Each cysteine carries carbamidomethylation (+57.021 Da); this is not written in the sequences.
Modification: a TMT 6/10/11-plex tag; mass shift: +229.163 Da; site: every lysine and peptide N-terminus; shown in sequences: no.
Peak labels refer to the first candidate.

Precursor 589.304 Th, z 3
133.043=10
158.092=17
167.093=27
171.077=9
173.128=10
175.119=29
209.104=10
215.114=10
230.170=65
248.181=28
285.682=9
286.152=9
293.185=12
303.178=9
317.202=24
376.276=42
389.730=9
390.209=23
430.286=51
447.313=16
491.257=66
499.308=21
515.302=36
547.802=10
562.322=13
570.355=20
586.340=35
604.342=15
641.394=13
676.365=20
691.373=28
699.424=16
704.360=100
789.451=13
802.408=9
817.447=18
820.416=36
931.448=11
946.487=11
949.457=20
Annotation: 704.360 b4; 491.257 y5; 230.170 tag ion; 430.286 b2; 820.416 y8; 175.119 y1; 691.373 y7; 317.202 b1; 390.209 y4; 676.365 a4; 949.457 y9; 817.447 b5; 158.092 y1-NH3; 604.342 y6; 562.322 a3; 789.451 a5; 931.448 y9-H2O; 946.487 b6; 133.043 C(cam) immonium; 215.114 y2-NH3; 802.408 y8-H2O; 303.178 y3; 286.152 y3-NH3
Ranking: {"SLCNLEESITSAGR": "99%"}
Mods: only the fixed ones
Elemental formula: C69[13C]4H125N20[15N]O27S
Calculated monoisotopic mass: 1764.8879 Da
Bond coverage: 11 of 13
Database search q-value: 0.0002
Protein match: Protein FAM98B (FAM98B, Q52LJ0)
Protein positions: 61-74
Organism: Homo sapiens
Order taken from the database: C3-N4, A12-G13

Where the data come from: organism=Homo sapiens. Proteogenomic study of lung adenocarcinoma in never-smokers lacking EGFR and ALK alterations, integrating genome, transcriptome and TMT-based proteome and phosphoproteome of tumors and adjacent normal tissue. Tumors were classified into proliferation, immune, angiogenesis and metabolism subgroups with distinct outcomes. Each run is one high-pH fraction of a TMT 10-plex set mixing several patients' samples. Recorded for this sample: material: lung tissue; clinical group: never-smoker lung adenocarcinoma without EGFR or ALK alteration; extract: tryptic peptides, high-pH reversed-phase fraction, global proteome; fraction: 13. Digestion: trypsin. Note that the data were acquired on Q Exactive with HCD fragmentation.